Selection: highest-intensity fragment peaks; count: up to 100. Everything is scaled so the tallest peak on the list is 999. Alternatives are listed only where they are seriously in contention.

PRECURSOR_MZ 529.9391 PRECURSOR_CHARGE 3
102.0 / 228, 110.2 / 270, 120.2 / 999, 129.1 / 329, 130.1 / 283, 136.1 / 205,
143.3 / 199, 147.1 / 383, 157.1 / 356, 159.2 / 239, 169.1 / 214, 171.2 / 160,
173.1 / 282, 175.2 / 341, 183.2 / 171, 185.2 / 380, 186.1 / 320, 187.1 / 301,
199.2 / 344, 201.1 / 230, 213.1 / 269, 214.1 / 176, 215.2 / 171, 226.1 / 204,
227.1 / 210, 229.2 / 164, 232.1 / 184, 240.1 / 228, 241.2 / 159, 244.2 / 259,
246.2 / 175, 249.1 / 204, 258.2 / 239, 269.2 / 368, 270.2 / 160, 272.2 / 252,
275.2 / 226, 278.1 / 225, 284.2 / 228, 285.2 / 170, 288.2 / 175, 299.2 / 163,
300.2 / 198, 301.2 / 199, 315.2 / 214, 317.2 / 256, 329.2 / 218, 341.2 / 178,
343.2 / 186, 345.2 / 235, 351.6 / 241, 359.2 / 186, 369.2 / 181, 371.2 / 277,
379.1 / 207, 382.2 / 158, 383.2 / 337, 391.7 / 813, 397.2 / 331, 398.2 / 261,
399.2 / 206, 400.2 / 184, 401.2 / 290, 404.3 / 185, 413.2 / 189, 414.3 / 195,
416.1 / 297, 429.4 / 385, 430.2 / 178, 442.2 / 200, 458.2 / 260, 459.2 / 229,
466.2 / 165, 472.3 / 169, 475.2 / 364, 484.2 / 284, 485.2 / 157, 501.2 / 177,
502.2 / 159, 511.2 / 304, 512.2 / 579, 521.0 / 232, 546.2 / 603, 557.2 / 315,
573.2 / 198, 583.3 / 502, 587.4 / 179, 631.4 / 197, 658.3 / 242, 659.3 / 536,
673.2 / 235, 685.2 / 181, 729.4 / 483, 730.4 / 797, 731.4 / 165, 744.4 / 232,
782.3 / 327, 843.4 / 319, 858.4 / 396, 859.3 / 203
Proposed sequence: HMQWFEAADLIVK
P(correct): 99%
Runners-up: none close
Modified residues: none; Molecular formula: C74H110N18O19S; Precursor mass error: +2.5 ppm; Bonds covered: 10 of 12; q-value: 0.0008
Assigned peaks: y1 147.1 | y2 246.2 | y3 359.2 | y4 472.3 | y5 587.4 | y7 729.4 | y8 858.4 | b2 269.2 | b3 397.2 | b3 2+ 199.2 | b4 583.3 | b5 730.4 | b8 2+ 501.2 | y1-H2O 129.1 | y2-NH3 229.2 | b3-H2O 379.1 | a3 369.2 | imm F 120.2 | imm W 159.2 | b5 iso1 731.4

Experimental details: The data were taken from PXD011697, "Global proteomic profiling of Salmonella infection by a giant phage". The sample is from Salmonella phage SPN3US. The sample: material: cells; medium: M9CA medium with glucose. Proteolysis: trypsin. Spectra were acquired on Orbitrap Fusion Lumos. Fragments were measured at unit resolution, so match them within 0.5 m/z.